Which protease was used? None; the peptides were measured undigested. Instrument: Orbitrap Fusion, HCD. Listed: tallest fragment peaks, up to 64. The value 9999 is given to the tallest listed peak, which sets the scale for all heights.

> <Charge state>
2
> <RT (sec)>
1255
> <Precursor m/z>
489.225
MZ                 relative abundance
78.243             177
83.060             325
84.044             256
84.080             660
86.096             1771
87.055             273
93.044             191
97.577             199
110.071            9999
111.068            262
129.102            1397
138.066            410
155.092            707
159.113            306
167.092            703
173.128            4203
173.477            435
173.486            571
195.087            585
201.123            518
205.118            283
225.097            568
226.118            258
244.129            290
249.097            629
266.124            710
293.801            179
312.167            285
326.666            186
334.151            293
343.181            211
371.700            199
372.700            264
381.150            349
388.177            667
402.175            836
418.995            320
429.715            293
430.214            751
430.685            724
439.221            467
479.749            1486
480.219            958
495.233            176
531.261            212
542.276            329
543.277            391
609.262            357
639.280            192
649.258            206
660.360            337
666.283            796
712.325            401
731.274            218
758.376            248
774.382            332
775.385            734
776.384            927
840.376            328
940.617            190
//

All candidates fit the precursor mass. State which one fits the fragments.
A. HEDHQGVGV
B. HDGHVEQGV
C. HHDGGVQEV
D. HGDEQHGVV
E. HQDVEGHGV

Option E, HQDVEGHGV. How many b and y ions does each candidate match? 3 for A, 3 for B, 2 for C, 4 for D and 10 for E.

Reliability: firm, 99%
Assignments:
110.07  H immonium
480.22  b4
402.18  b7++
666.28  b6
430.69  b8++
266.12  b2
249.10  b2-NH3
712.33  y7
609.26  b5
381.15  b3
840.38  y8
312.17  y3
84.04  E-H2O immonium
649.26  b6-NH3